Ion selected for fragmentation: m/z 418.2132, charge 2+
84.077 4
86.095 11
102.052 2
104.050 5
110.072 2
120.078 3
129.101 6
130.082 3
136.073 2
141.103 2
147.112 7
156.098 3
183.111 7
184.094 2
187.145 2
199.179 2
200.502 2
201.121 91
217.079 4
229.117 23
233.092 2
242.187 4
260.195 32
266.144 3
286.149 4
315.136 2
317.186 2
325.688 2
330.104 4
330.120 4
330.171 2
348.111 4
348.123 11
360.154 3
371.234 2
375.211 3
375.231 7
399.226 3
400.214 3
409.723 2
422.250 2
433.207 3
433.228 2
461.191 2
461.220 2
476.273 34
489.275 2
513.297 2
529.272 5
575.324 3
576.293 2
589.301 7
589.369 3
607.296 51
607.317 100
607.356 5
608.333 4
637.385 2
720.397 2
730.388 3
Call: DLMTDLK 99%
Modifications: none
Calculated mass: 834.4157 Da
Precursor mass error: -4.6 ppm
Explained intensity: 67%
Backbone bonds with an ion: 6 of 6
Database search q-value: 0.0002
Source protein: Annexin A6 (ANXA6, P08133)
Protein positions: 412-418
Residues whose order the peaks leave open: none
Peak identities:
86.095,L/I immonium
104.050,M immonium
129.101,y_1-H2O+
147.112,y_1+
201.121,a_2+
217.079,int TD
229.117,b_2+
242.187,y_2-H2O+
260.195,y_2+
348.123,int MTD
360.154,b_3+
375.231,y_3+
476.273,y_4+
589.301,y_5-H2O+
607.317,y_5+
720.397,y_6+

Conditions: The sample under study is from Homo sapiens. Enzyme: trypsin. Mass spectrometer: TripleTOF 5600.